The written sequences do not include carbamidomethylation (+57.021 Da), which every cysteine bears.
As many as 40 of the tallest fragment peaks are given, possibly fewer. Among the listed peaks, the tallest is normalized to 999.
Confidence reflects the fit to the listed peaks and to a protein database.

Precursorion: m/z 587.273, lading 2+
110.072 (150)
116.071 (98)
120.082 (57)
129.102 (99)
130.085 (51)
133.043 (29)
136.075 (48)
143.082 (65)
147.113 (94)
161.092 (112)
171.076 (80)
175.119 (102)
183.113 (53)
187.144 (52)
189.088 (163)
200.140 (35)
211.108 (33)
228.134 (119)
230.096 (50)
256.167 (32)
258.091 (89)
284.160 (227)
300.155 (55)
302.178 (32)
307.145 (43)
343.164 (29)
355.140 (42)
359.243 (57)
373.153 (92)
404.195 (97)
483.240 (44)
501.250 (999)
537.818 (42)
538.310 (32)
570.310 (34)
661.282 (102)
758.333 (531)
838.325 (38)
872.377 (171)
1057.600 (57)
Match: STINPCPPCK
Est. probability: 0.99
Mods: only the fixed ones | Calculated mass: 1172.5318 Da | Intensity explained: 72% | Precursor neutral mass: 1172.531 Da | Specificity: one end was not made by the enzyme | Order taken from the database: S1-T2
Fragment matches:
110.072 (150) none
116.071 (98) none
120.082 (57) none
129.102 (99) y1-H2O
130.085 (51) y1-NH3
133.043 (29) imm(C(cam))
136.075 (48) none
143.082 (65) none
147.113 (94) y1
161.092 (112) a2
171.076 (80) b2-H2O
175.119 (102) none
183.113 (53) none
187.144 (52) none
189.088 (163) b2
200.140 (35) internal IN-CO
211.108 (33) none
228.134 (119) internal IN
230.096 (50) internal PC-CO
256.167 (32) none
258.091 (89) internal PC
284.160 (227) b3-H2O
300.155 (55) none
302.178 (32) none
307.145 (43) y2
343.164 (29) none
355.140 (42) none
359.243 (57) none
373.153 (92) none
404.195 (97) y3
483.240 (44) y4-H2O
501.250 (999) y4
537.818 (42) none
538.310 (32) none
570.310 (34) none
661.282 (102) y5
758.333 (531) y6
838.325 (38) none
872.377 (171) y7
1057.600 (57) none

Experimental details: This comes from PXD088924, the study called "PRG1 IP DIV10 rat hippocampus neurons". The sample was prepared from Rattus norvegicus. Protease used: trypsin. The instrument was Q Exactive HF-X. The peak lists were processed by MaxQuant, which moves fragments of known charge to their 1+ m/z.